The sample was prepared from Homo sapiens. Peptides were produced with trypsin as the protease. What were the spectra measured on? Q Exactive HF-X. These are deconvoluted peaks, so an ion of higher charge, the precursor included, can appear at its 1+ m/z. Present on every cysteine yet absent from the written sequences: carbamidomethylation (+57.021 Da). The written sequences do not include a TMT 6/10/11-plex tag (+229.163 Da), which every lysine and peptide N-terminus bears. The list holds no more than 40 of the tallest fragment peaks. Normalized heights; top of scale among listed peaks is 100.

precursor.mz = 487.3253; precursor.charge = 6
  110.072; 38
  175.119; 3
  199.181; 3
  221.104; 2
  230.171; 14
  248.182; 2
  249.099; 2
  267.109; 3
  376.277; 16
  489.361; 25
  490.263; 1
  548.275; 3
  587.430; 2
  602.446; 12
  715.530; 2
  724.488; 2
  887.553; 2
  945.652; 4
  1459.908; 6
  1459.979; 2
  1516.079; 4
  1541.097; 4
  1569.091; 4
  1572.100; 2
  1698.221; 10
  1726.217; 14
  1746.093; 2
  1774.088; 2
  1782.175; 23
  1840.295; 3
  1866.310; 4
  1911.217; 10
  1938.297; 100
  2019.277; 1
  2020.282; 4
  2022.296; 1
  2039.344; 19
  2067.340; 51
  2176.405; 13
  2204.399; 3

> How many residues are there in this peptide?
Number of residues: 15.

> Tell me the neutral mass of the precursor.
In daltons, 2917.908, from (m/z − 1.00728) × 6.

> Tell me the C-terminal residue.
K = lysine.

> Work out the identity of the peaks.
110.072 = H immonium; 230.171 = intact tag; 249.099 = int EH-H2O; 267.109 = int EH; 376.277 = y1; 489.361 = y2; 587.430 = b1; 602.446 = y3; 715.530 = y4; 1516.079 = b5; 1698.221 = a7; 1726.217 = b7; 1938.297 = b9; 2039.344 = a10; 2067.340 = b10; 2176.405 = a11; 2204.399 = b11

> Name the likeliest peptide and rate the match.
KITKKPIPDEHLILK
Confidence: 99%

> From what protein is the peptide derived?
Protein transport protein Sec31A (SEC31A, O94979), residues 1106 to 1120.

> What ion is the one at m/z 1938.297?
The ion at m/z 1938.297 is b9, corresponding to the first 9 residues (KITKKPIPD), charge 1+.